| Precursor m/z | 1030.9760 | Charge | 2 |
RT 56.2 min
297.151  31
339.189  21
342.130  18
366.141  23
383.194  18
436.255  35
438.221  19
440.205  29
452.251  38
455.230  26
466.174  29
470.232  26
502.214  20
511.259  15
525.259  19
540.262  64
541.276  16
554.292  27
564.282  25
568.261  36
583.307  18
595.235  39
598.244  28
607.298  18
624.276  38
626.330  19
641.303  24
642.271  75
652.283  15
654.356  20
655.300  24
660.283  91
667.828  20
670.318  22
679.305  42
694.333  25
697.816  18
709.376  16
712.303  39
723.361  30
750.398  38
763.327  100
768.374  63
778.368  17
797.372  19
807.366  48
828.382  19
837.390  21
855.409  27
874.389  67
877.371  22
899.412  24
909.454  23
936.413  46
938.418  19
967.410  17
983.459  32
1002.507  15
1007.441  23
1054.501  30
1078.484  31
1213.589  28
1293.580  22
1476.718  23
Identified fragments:
- y4, 564.28
- y5 +D, 679.31
- y6 +Q, 807.37
- y7 +E, 936.41
- y8 +A, 1007.44
- y9 +A, 1078.48
- y11 +SQ, 1293.58
- y15++, 874.39
- b5, 540.26
- b6 +D, 655.30
- b7 +L, 768.37
- b8 +S, 855.41
- b9 +Q, 983.46
- b10 +A, 1054.50
- b8-H2O, 837.39
- PED internal, 342.13
Sequences that fit: {"ALEPEDLSQAAEQDEM[Oxidation]RL": 0.99}
Mods: oxidation on M16
Elemental formula: C84H137N23O35S
Share of listed intensity explained: 30%
Cleavages seen: 11 of 17
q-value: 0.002
Protein match: Somatostatin (Cadr_000000562, A0A5N4EHR1)
Protein positions: 67-84
Measured neutral mass: 2059.937 Da
Order taken from the database: A1-E3, P4-E5, E15-L18

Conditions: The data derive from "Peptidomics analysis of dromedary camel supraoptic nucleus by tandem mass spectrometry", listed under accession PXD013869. Sample origin: Camelus dromedarius. Supraoptic nucleus extracted in aqueous 2,5-dihydroxybenzoic acid; extracts pooled by season, fractionated on C18 HPLC (HFBA) every 2 min; selected fractions analysed by nano-LC (PepMap C18, formic acid/acetonitrile) MS/MS on Bruker Impact HD with CaptiveSpray. Note that the peptides were measured with no protease digestion. These spectra were measured on impact HD.